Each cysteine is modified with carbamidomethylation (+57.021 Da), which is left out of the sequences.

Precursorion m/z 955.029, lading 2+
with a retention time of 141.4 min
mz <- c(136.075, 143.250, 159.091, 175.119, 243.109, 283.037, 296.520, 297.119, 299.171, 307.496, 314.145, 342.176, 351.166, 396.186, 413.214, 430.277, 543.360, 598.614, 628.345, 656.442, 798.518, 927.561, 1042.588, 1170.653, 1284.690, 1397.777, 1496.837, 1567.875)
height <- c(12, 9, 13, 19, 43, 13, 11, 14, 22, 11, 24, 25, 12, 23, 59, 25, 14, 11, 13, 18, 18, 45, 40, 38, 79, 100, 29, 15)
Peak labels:
- y1 +R, 175.119
- y4 +AAL, 430.277
- y5 +L, 543.360
- y6 +L, 656.442
- y8 +AA, 798.518
- y9 +E, 927.561
- y10 +D, 1042.588
- y11 +Q, 1170.653
- y12 +N, 1284.690
- y13 +L, 1397.777
- y14 +V, 1496.837
- y15 +A, 1567.875
- b3 +VNQ, 342.176
- b4 +A, 413.214
- b4-NH3, 396.186
- int. NQ, 243.109
- int. QAV, 299.171
- int. NQA, 314.145
Leading candidate: VNQAVLNQDEAALLAALR (confidence 0.99)
Theoretical neutral mass: 1908.0429 Da
Protein match: IQ motif containing GTPase activating protein 2 (IQGAP2, A0A671TM12)
Residues: 320-337
Taxon: Sparus aurata
Precursor neutral mass: 1908.043 Da
Termini: one end was not made by the enzyme
Residues whose order the peaks leave open: V1-Q3, A15-L17

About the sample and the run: Sampled organism(s): Sparus aurata. Conditions of this sample: material: liver; trial: net handling; time: 45 days. Proteins were cut into peptides with trypsin. The instrument was Q Exactive.